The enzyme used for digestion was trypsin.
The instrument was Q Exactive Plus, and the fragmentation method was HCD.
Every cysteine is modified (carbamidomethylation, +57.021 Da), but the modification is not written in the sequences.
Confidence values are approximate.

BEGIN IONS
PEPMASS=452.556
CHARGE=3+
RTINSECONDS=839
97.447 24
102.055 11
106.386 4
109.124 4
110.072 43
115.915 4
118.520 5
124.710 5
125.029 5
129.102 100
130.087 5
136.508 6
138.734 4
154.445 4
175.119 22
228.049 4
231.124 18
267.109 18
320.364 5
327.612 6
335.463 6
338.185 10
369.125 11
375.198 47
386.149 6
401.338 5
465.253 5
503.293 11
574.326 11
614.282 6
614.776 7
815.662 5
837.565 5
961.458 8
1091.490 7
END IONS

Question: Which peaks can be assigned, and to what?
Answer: y1 = 175.119, y3 = 375.198, y4 = 503.293, y5 = 574.326, y8 = 961.458, y10²⁺ = 614.282, E immonium = 102.055, H immonium = 110.072

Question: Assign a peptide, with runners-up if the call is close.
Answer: {"KHEEEEAKAER": "firm"}

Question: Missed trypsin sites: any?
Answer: Missed sites: 2, after K1 and K8.

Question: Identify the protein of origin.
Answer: Proteasome subunit alpha type-4 (Psma4, Q9R1P0), residues 239 to 249.

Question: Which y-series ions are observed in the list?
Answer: y1, y3, y4, y5, y8 and y10.

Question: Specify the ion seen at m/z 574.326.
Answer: The peak at m/z 574.326 belongs to y5, i.e. the last 5 residues (AKAER), charge 1+.